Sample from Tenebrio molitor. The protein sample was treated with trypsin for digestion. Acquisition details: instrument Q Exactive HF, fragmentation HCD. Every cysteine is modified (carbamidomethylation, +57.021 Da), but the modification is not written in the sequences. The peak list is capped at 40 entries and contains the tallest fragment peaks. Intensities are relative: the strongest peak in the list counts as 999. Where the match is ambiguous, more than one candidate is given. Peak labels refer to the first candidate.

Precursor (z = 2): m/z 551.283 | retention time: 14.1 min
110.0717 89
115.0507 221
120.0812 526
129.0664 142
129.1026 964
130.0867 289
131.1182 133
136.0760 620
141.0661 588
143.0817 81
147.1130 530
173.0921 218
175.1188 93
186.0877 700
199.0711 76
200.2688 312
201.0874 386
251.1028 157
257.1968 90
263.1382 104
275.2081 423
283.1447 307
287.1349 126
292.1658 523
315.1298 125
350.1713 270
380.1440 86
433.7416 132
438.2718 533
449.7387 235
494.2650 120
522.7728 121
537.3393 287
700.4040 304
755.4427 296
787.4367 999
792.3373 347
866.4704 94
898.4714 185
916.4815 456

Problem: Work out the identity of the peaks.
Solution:
b2 115.05
GA internal 129.07
y1-H2O 129.10
y1-NH3 130.09
immonium Y 136.08
y1 147.11
AE-CO internal 173.09
b3 186.09
AE internal 201.09
SY internal 251.10
y2-H2O 257.20
YV internal 263.14
y2 275.21
a4 287.13
YK internal 292.17
b4 315.13
SYV internal 350.17
ESY internal 380.14
y3 438.27
y7-H2O²⁺ 449.74
y8²⁺ 494.27
y9²⁺ 522.77
y4 537.34
y5 700.40
y6 787.44
y7-H2O 898.47
y7 916.48

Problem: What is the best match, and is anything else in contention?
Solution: GGAESYVYKK 99%

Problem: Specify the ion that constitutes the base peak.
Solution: The ion at m/z 787.4367 is y6, corresponding to the last 6 residues (SYVYKK), charge 1+.